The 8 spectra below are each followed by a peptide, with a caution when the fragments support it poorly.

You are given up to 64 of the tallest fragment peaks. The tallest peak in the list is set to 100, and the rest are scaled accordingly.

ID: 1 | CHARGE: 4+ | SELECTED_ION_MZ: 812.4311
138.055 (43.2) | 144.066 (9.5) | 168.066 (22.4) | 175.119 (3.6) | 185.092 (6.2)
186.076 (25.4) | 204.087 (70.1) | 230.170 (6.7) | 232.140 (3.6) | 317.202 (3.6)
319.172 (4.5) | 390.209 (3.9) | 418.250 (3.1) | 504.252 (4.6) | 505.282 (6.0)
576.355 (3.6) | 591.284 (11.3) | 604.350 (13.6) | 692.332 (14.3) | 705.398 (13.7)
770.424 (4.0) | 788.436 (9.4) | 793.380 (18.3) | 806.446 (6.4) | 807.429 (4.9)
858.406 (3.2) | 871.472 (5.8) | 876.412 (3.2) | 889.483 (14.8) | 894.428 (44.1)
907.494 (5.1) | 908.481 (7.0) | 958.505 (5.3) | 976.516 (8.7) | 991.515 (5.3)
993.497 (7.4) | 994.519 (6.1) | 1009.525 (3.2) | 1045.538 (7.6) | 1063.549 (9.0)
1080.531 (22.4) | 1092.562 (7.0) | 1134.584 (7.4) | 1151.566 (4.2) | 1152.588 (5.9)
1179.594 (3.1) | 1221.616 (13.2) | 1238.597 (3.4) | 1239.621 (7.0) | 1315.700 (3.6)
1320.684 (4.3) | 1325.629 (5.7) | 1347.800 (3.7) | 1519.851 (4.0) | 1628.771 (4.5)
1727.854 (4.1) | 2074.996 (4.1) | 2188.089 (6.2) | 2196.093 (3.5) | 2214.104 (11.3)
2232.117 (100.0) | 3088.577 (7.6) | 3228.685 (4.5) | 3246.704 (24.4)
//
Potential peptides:
- [TMT6plex]-ADAGK[TMT6plex]EGNNPAEN[Deamidated]GDAK[TMT6plex]TDQAQK[TMT6plex] (0.45)
Observed mass: 3245.695 Da
Labelled peaks:
1347.800	y8
1519.851	y10
1315.700	b9
1727.854	b13
3246.704	precursor
230.170	tag ion

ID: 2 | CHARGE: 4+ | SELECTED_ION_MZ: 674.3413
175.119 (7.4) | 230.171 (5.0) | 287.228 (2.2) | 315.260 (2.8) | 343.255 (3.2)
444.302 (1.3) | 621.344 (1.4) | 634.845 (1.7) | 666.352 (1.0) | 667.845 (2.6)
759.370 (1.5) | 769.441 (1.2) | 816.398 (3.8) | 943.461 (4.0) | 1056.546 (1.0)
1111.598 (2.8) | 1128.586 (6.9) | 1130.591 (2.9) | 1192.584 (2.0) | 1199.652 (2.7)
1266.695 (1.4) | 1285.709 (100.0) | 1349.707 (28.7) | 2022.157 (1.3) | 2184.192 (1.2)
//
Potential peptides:
- [TMT6plex]-EQSADYYK[TMT6plex]GEESNSSANK[TMT6plex] (0.55)
- [TMT6plex]-ISTNDK[TMT6plex]YGISSGDAGSTFMER (0.15)
The fragments do not clearly separate these candidates.
Observed mass: 2693.336 Da
Labelled peaks for the leading candidate:
230.171	tag ion

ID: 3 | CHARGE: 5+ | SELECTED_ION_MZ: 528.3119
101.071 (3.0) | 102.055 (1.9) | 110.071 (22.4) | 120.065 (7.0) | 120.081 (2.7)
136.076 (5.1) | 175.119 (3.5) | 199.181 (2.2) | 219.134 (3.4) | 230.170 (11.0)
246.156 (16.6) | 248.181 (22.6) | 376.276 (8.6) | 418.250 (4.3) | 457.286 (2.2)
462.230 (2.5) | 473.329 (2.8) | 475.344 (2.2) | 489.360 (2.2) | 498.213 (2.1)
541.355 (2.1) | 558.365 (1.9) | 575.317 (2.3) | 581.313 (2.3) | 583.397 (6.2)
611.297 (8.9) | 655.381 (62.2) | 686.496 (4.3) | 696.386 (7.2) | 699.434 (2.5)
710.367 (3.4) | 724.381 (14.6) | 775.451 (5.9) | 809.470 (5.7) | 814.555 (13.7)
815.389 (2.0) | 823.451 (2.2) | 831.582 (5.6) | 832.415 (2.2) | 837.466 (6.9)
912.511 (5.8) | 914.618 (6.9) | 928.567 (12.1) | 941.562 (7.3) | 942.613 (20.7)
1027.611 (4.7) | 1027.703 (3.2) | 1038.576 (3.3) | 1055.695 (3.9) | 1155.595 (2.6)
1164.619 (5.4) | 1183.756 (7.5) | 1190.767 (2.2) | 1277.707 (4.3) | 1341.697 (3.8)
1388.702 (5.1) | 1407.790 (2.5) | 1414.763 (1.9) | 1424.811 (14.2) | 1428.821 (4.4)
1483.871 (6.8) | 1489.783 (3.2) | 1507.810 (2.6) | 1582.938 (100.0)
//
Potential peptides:
- [TMT6plex]-K[TMT6plex]VQQLQISVDQHGDNLK[TMT6plex] (0.99)
Organism: Homo sapiens; Observed mass: 2636.523 Da
Labelled peaks:
376.276	y1
489.360	y2
775.451	y5
912.511	y6
1155.595	y8
1341.697	y10
686.496	b2
814.555	b3
942.613	b4
1055.695	b5
1183.756	b6
914.618	a4
1027.703	a5
101.071	imm(Q)
110.071	imm(H)
230.170	tag ion

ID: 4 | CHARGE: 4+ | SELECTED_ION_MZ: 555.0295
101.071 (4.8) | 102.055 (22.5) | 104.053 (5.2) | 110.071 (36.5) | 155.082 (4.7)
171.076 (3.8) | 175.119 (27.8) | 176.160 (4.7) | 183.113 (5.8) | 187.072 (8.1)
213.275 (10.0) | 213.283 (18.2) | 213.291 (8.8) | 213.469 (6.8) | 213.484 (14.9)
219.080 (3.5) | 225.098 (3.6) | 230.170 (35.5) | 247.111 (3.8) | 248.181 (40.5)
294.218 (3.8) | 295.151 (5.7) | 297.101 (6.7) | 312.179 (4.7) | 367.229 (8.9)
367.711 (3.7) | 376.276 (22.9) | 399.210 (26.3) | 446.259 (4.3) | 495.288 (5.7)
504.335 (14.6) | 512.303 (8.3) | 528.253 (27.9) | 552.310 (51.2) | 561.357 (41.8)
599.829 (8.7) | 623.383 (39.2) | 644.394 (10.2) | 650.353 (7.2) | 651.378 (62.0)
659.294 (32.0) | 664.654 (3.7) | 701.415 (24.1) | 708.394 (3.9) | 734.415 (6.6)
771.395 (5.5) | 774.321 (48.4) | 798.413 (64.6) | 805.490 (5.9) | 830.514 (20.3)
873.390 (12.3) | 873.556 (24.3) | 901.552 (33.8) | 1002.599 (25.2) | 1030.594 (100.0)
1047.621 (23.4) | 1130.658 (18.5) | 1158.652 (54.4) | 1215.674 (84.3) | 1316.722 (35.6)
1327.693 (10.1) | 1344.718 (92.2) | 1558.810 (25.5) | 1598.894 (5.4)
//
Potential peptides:
- [TMT6plex]-K[TMT6plex]ENAEQGEVDMESHR (0.99)
Organism: Homo sapiens; Observed mass: 2216.089 Da
Labelled peaks:
175.119	y1
312.179	y2
399.210	y3
528.253	y4
659.294	y5
774.321	y6
873.390	y7
294.218	b1^2
830.514	b3
901.552	b4
1030.594	b5
1158.652	b6
1215.674	b7
1344.718	b8
1558.810	b10
295.151	y2-NH3
599.829	b7-NH3^2
1327.693	b8-NH3
771.395	b10-NH3^2
873.556	a4
1002.599	a5
1130.658	a6
1316.722	a8
187.072	int(GE)
225.098	int(SH)
101.071	imm(Q)
102.055	imm(E)
104.053	imm(M)
110.071	imm(H)
230.170	tag ion

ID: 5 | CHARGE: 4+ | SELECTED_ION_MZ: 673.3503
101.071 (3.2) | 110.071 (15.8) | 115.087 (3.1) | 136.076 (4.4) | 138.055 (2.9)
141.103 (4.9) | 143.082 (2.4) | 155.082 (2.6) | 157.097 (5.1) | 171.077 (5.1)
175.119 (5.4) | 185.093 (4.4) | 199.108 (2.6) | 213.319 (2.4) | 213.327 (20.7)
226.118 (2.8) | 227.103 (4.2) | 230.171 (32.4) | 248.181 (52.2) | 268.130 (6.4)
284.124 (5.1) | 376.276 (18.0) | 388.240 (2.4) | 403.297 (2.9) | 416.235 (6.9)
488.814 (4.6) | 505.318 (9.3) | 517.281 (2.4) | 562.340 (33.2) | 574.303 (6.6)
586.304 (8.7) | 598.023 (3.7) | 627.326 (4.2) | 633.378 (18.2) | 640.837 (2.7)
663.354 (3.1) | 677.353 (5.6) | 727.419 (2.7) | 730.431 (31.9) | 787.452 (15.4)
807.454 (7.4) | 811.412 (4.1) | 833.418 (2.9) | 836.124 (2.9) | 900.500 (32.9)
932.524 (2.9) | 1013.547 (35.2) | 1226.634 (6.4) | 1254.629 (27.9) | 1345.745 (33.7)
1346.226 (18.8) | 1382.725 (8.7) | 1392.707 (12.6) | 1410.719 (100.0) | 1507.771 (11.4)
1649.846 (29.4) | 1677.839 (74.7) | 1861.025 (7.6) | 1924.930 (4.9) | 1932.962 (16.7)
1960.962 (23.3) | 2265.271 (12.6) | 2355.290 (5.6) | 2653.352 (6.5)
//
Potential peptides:
- [TMT6plex]-GETGPAGRP[Oxidation]GEVGPP[Oxidation]GP[Oxidation]P[Oxidation]GPAGEK[TMT6plex] (0.70)
Observed mass: 2689.372 Da
Labelled peaks:
376.276	y1
505.318	y2
562.340	y3
633.378	y4
730.431	y5
787.452	y6
900.500	y7
1013.547	y8
640.837	y11^2
416.235	b2
517.281	b3
574.303	b4
1254.629	b11
677.353	b12^2
1410.719	b13
1507.771	b14
1677.839	b16
1960.962	b19
1392.707	b13-H2O
388.240	a2
1226.634	a11
1382.725	a13
1649.846	a16
1932.962	a19
143.082	int(P[Oxidation]G-CO)
155.082	int(GP)
157.097	int(VG)
171.077	int(P[Oxidation]G)
199.108	int(P[Oxidation]P[Oxidation]-CO)
226.118	int(GPA)
227.103	int(P[Oxidation]P[Oxidation])
268.130	int(GPP[Oxidation])
284.124	int(P[Oxidation]GP[Oxidation])
230.171	tag ion

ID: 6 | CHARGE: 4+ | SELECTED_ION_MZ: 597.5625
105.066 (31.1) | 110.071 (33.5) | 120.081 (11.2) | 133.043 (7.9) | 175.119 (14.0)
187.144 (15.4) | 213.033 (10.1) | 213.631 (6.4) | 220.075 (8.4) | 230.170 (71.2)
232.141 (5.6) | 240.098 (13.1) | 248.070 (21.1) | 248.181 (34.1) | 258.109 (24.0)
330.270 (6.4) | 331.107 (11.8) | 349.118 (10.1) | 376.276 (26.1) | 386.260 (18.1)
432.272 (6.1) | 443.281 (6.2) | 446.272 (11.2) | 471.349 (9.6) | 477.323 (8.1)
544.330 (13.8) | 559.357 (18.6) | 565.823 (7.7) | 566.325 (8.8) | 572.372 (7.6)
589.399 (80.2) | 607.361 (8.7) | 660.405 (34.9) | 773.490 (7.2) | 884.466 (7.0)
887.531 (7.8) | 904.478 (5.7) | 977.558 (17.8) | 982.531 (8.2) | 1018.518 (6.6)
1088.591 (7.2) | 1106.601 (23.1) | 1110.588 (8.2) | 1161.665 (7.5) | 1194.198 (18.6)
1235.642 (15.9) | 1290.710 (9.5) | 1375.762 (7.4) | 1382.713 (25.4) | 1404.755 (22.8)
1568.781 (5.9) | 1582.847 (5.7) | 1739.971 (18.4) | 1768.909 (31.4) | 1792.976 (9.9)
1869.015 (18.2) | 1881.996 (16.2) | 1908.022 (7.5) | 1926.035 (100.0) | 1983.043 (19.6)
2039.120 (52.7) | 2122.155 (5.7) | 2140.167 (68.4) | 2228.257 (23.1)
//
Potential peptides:
- [TMT6plex]-AHQPYGVQAC[Carbamidomethyl]VPC[Carbamidomethyl]GPGTK[TMT6plex] with an M+2 precursor (0.65)
Observed mass: 2386.221 Da (M+2 peak)
Labelled peaks:
376.276	y1
477.323	y2
566.325	b3
982.531	b7
1110.588	b8
110.071	imm(H)
133.043	imm(C(cam))
230.170	tag ion

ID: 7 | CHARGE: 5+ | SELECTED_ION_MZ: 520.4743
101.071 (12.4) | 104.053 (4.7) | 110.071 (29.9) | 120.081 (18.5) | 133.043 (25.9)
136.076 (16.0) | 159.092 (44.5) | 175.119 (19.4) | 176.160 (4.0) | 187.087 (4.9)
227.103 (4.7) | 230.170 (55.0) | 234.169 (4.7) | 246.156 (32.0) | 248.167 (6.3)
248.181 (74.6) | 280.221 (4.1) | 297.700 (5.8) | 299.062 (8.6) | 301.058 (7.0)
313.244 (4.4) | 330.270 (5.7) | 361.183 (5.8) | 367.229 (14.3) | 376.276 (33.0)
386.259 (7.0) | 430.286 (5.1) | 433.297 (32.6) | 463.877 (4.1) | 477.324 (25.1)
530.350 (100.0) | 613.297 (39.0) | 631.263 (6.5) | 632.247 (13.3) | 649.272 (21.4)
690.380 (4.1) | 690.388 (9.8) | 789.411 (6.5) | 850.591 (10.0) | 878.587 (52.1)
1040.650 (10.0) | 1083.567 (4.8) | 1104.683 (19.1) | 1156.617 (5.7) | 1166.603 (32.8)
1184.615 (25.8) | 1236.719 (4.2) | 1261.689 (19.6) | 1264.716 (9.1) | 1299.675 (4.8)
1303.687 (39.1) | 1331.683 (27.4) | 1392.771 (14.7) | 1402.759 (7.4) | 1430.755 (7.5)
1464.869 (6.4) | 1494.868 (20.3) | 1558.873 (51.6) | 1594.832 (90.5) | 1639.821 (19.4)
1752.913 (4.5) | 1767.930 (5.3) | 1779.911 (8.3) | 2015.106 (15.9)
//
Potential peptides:
- YK[TMT6plex]K[TMT6plex]PEC[Carbamidomethyl]QSDWQC[Carbamidomethyl]PGK[TMT6plex] (0.99)
Organism: Homo sapiens; Observed mass: 2597.335 Da
Labelled peaks:
376.276	y1
433.297	y2
530.350	y3
690.380	y4
878.587	b3
1104.683	b5
1264.716	b6
1392.771	b7
1594.832	b9
789.411	b9-NH3^2
850.591	a3
1236.719	a6
1299.675	precursor^2
101.071	imm(Q)
133.043	imm(C(cam))
136.076	imm(Y)
159.092	imm(W)
230.170	tag ion

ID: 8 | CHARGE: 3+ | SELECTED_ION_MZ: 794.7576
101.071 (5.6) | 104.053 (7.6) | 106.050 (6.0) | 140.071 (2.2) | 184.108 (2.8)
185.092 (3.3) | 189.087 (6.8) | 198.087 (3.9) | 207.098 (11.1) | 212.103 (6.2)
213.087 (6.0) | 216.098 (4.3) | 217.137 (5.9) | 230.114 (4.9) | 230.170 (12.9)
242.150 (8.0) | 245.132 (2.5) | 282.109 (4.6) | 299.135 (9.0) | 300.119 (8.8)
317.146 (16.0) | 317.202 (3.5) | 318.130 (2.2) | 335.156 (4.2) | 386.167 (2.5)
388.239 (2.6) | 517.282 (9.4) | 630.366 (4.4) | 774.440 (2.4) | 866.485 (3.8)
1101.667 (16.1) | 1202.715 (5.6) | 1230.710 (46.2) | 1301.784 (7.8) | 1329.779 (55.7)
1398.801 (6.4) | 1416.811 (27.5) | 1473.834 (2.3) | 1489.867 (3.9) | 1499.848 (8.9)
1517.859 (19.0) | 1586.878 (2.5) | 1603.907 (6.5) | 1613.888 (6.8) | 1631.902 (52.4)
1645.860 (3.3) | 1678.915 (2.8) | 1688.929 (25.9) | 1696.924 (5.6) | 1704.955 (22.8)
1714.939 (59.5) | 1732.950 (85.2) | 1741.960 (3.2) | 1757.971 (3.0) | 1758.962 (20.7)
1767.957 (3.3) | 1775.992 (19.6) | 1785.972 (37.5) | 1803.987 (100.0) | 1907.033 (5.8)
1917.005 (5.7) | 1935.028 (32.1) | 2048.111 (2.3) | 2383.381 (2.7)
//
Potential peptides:
- [TMT6plex]-SAELNK[TMT6plex]EVSTNTAMIQTS (0.99)
Organism: Homo sapiens; Observed mass: 2381.251 Da
Labelled peaks:
106.050	y1
207.098	y2
335.156	y3
317.202	b1
388.239	b2
517.282	b3
630.366	b4
1101.667	b6
1230.710	b7
1329.779	b8
1416.811	b9
1517.859	b10
1631.902	b11
1732.950	b12
1803.987	b13
1935.028	b14
2048.111	b15
189.087	y2-H2O
317.146	y3-H2O
318.130	y3-NH3
1398.801	b9-H2O
1499.848	b10-H2O
1613.888	b11-H2O
1714.939	b12-H2O
1785.972	b13-H2O
1917.005	b14-H2O
1202.715	a7
1301.784	a8
1489.867	a10
1603.907	a11
1704.955	a12
1775.992	a13
1907.033	a14
198.087	int(TN-H2O)
212.103	int(QT-H2O)
216.098	int(TN)
217.137	int(MI-CO)
230.114	int(QT)
242.150	int(IQ)
245.132	int(MI)
101.071	imm(Q)
104.053	imm(M)
230.170	tag ion

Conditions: The biological source of the sample is Homo sapiens. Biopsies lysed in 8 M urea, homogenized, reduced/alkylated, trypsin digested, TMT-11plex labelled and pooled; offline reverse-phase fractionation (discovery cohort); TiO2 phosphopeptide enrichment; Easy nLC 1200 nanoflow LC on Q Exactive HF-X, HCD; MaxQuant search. The digest was prepared with trypsin. Measurements were performed with Q Exactive HF-X as the instrument. Processing: isotope clusters collapsed and converted to charge 1; other peaks left as measured.